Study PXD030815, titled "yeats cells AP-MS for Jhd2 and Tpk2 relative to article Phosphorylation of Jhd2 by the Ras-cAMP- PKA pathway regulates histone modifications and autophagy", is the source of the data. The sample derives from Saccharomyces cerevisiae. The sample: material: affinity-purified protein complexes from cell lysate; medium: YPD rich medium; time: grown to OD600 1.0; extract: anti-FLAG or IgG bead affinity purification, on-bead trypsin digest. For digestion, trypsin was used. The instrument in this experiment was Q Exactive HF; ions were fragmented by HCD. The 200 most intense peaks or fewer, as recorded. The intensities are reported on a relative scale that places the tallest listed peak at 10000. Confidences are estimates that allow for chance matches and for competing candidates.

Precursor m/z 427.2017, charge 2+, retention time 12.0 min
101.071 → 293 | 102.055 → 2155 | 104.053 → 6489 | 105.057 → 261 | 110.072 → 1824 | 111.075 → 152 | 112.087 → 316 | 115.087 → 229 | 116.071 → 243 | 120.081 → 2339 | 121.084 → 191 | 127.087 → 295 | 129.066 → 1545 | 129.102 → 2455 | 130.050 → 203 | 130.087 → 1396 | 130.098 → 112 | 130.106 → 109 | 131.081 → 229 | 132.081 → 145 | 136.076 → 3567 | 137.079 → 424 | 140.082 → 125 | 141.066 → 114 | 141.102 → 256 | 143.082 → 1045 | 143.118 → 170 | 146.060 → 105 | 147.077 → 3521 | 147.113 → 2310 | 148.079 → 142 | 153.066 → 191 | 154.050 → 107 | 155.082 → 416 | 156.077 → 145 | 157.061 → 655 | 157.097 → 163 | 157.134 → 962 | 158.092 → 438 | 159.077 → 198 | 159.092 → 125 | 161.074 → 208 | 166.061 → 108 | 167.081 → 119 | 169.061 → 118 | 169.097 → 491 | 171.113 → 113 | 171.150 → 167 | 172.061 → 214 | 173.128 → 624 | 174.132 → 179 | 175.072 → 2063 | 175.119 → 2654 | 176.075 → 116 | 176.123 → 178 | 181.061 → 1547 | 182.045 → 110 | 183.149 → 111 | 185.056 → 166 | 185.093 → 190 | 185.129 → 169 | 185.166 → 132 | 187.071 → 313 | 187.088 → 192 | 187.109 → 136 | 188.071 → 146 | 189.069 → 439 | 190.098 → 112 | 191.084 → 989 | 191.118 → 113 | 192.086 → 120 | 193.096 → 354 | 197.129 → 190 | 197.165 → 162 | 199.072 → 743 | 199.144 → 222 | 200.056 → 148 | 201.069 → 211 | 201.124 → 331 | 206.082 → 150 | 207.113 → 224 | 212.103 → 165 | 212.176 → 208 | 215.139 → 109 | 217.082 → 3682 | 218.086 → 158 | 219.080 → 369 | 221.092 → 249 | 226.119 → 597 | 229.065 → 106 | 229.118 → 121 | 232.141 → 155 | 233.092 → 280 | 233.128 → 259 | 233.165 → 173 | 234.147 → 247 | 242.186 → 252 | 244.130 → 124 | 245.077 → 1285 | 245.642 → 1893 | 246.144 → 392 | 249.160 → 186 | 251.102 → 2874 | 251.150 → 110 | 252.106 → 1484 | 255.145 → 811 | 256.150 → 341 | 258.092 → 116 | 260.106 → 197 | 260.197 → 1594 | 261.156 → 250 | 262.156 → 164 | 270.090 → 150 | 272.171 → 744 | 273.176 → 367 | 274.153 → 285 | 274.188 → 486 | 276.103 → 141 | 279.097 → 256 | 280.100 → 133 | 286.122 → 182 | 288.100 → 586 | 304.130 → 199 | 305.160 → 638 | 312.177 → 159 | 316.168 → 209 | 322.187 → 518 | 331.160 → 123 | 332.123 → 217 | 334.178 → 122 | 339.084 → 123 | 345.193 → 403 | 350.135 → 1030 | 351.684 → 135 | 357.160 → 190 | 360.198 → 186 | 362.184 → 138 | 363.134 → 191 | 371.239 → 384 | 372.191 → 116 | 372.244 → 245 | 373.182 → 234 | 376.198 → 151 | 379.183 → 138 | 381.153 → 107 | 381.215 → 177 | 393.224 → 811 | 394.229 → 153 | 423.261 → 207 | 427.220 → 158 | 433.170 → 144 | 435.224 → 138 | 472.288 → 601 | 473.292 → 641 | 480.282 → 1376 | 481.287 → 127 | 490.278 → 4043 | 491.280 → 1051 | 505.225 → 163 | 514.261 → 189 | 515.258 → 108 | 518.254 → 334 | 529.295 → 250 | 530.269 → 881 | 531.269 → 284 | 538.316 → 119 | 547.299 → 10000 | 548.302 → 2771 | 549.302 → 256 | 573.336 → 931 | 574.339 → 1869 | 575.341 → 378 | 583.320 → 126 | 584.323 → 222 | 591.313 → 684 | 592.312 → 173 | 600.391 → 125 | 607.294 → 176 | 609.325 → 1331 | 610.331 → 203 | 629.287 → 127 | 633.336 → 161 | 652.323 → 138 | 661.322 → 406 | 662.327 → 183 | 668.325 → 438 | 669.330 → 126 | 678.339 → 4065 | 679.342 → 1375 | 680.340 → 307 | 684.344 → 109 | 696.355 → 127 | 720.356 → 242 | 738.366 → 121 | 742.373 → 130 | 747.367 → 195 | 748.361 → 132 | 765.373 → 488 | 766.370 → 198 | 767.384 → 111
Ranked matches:
1) DEEGYLK [confident, 98%]
Chemical formula: C37H56N8O15 | Calculated monoisotopic mass: 852.3865 Da | Mass error: +2.7 ppm | Backbone bonds with an ion: 6 of 6 | Neutral mass: 852.389 Da | Stretches of unproven order: none
Annotation: 147.113 is y1; 260.197 is y2; 423.261 is y3; 480.282 is y4; 609.325 is y5; 738.366 is y6; 245.077 is b2; 129.102 is y1-H2O; 130.087 is y1-NH3; 242.186 is y2-H2O; 591.313 is y5-H2O; 720.356 is y6-H2O; 217.082 is a2; 102.055 is immonium E; 136.076 is immonium Y; 137.079 is immonium Y isotope; 218.086 is a2 isotope; 481.287 is y4 isotope; 592.312 is y5-H2O isotope; 610.331 is y5 isotope